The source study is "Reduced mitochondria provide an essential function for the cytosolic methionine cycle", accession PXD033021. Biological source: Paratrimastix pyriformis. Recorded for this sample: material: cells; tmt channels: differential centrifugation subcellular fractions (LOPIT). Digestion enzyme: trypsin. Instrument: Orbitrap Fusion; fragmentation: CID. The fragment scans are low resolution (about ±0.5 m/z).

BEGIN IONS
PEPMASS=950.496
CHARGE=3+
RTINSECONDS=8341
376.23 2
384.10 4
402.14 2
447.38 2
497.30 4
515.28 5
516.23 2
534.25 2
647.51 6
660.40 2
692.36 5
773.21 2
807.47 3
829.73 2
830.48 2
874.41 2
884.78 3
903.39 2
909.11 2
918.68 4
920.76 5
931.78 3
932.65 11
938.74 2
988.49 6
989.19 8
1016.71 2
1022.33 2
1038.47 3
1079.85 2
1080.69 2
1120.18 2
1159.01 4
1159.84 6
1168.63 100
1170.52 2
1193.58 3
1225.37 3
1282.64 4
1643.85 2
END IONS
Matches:
1. TGGADIPYVLGGC[Carbamidomethyl]GLVHYVIDGTSAK[TMT6plex]: 0.99
Elemental formula: C124[13C]4H202N31[15N]O39S
Bond coverage: 9 of 25
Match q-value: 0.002
Source protein: Nudix hydrolase domain-containing protein (PAPYR_6204, A0ABQ8UFN4)
Location: 83-108
Observed mass: 2848.466 Da
Order not fixed by the main ion series: T1-A4, P7-V9, L10-I20, G22-T23
Matched peaks: 376.23 (y1) | 447.38 (y2) | 534.25 (y3) | 692.36 (y5) | 807.47 (y6) | 988.49 (y17++) | 1282.64 (y22++) | 402.14 (b5) | 515.28 (b6) | 874.41 (b9) | 384.10 (b5-H2O) | 497.30 (b6-H2O) | 516.23 (b6 M+1)